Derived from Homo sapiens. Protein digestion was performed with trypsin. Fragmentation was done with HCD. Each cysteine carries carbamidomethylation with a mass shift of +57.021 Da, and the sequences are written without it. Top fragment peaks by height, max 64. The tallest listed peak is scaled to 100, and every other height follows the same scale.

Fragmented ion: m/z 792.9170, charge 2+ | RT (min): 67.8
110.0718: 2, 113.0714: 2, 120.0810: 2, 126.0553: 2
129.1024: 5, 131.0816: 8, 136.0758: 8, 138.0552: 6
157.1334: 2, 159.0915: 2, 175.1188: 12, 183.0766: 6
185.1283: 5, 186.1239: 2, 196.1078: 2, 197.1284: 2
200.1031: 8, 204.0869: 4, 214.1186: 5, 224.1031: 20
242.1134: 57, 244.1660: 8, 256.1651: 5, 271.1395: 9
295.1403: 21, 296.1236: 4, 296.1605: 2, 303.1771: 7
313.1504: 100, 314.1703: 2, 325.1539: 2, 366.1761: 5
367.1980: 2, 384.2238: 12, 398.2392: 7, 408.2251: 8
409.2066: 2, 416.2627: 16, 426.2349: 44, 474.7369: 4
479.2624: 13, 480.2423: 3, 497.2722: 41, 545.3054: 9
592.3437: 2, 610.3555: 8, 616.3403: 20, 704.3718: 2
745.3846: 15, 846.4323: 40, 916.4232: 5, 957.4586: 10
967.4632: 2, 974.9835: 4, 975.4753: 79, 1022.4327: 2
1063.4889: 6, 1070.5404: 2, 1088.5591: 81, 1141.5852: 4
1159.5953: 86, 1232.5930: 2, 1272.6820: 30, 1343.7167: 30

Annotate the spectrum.
AL-CO internal 157.13, y1 175.12, AL internal 185.13, QA internal 200.10, a2 214.12, b2-H2O 224.10, b2 242.11, ALA internal 256.17, b3-H2O 295.14, b3-NH3 296.12, AIE-H2O internal 296.16, y2 303.18, b3 313.15, AIE internal 314.17, QALA internal 384.22, a4 398.24, b4-H2O 408.23, b4-NH3 409.21, y3 416.26, b4 426.23, b5-H2O 479.26, b5-NH3 480.24, b5 497.27, y4 545.31, b6-H2O 592.34, b6 610.36, y5 616.34, y6 745.38, y7 846.43, y8-H2O 957.46, y8 975.48, y9-H2O 1070.54, y9 1088.56, y10-H2O 1141.59, y10 1159.60, y11 1272.68, y12 1343.72

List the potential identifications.
[+42.0106]-AQALAIETEAELQR - very strong

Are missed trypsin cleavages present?
None present.

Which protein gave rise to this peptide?
Major vault protein (MVP, Q14764), residues 748 to 761.